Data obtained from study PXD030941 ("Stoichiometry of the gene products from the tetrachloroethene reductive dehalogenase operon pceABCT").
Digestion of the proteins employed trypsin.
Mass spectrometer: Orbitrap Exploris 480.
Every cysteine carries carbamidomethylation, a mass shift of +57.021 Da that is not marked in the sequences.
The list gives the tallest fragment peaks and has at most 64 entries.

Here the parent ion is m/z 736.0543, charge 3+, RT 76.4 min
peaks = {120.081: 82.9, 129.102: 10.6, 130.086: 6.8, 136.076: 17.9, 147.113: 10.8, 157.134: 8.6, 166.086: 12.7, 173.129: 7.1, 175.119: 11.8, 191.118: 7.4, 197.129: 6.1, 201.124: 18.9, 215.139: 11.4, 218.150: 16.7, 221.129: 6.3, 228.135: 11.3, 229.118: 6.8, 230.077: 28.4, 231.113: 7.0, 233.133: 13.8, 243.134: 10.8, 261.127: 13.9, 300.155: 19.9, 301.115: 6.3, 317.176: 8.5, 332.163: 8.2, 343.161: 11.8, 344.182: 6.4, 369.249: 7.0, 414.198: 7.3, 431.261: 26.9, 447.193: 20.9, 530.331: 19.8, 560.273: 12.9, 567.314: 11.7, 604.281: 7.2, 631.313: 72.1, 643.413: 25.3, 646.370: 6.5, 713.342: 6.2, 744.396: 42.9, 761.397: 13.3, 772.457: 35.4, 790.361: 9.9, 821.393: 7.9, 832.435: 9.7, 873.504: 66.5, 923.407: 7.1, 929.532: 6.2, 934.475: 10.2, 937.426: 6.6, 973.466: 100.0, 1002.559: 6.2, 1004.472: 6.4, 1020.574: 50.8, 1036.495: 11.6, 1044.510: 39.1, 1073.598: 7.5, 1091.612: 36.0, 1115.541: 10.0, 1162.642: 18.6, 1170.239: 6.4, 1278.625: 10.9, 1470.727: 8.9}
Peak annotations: 147.113 is y1 +K | 218.150 is y2 +A | 431.261 is y4 +NV | 530.331 is y5 +V | 643.413 is y6 +L | 772.457 is y7 +E | 873.504 is y8 +T | 1020.574 is y9 +F | 1091.612 is y10 +A | 1162.642 is y11 +A | 261.127 is b2 +M[Oxidation]L | 332.163 is b3 +A | 447.193 is b4 +D | 560.273 is b5 +L | 631.313 is b6 +A | 744.396 is b7 +I | 973.466 is b9 +ND | 1044.510 is b10 +A | 1115.541 is b11 +A | 129.102 is y1-H2O | 130.086 is y1-NH3 | 201.124 is y2-NH3 | 1002.559 is y9-H2O | 1073.598 is y10-H2O | 197.129 is b2-CH4SO | 567.314 is b6-CH4SO | 233.133 is a2 | 215.139 is internal EL-CO | 228.135 is internal IN | 229.118 is internal DL | 230.077 is internal ND | 243.134 is internal EL | 301.115 is internal NDA | 343.161 is internal IND | 344.182 is internal TEL | 414.198 is internal AIND | 120.081 is imm(F)
Plausible peptides: {"M[Oxidation]LADLAINDAAAFTELVNVAK": "99%"}
Elemental formula: C97H160N24O32S | Precursor mass error: +2.7 ppm | Matched intensity: 78% | Precursor neutral mass: 2205.141 Da | Stretches of unproven order: M1-L2, N8-D9, N18-V19
Apparently also in the isolation window: EGIEHLDEILEVADGLMVAR [z=3] - 175.119 is y1 | 300.155 is b3 | 646.370 is y6 | 761.397 is y7 | 832.435 is y8 | 923.407 is b8 | 1036.495 is b9 | 1278.625 is b11